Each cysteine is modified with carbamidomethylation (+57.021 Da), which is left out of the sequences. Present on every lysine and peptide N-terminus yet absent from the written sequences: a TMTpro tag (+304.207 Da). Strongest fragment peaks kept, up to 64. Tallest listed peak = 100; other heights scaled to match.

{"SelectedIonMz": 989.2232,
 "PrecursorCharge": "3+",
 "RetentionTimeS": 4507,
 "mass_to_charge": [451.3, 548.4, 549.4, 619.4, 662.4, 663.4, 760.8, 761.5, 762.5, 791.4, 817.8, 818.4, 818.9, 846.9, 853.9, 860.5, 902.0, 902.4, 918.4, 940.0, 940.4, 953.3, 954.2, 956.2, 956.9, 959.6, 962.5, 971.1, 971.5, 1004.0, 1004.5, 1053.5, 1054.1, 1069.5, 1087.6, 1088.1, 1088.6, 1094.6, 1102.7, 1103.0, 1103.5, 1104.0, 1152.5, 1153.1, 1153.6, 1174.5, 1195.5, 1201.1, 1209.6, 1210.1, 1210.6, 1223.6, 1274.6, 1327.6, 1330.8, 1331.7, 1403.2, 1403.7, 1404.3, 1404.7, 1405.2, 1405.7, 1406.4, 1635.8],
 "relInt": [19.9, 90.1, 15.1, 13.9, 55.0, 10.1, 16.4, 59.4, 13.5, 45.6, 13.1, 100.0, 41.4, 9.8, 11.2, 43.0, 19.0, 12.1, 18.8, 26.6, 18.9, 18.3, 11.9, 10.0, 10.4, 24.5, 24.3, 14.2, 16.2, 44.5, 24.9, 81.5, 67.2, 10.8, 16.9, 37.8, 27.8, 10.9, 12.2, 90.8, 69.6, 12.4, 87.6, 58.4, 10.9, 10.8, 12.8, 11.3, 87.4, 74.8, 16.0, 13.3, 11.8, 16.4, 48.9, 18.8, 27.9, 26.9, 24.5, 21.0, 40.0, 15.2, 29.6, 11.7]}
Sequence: NAEGDKPTVDGWQVVVNPK, very high, 99%
PTMs: only the fixed ones
Chemical formula: C114[13C]21H216N28[15N]6O39
Calculated mass: 2964.6491 Da
Bonds covered: 14 of 18
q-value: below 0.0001
Protein: DUF8017 domain-containing protein (KY5_1024, A0A291Q358)
Neutral mass: 2964.648 Da
Residues the ladder does not order: A2-E3, G4-D5, P7-V9
Peak assignments: 451.3 y1 | 548.4 y2 | 662.4 y3 | 761.5 y4 | 860.5 y5 | 959.6 y6 | 1087.6 y7 | 1330.8 y9 | 1088.1 y14++ | 1174.5 y16++ | 1274.6 y18++ | 619.4 b3 | 791.4 b5 | 1223.6 b6 | 760.8 b9++ | 1635.8 b10 | 818.4 b10++ | 846.9 b11++ | 940.0 b12++ | 1004.0 b13++ | 1053.5 b14++ | 1103.0 b15++ | 1152.5 b16++ | 1209.6 b17++ | 1403.7 b8-H2O | 1201.1 b17-NH3++ or b17-H2O++ | 549.4 y2 M+1 | 663.4 y3 M+1 | 762.5 y4 M+1 | 1331.7 y9 M+1

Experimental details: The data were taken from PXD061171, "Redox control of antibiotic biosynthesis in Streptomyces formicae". The sample was taken from Streptomyces formicae. The sample: material: whole-cell biomass; medium: SFM agar; time: 5 days growth. The proteins had been digested by trypsin. Instrument = Orbitrap Eclipse; fragmentation = CID. The fragment scans are low resolution (about ±0.5 m/z).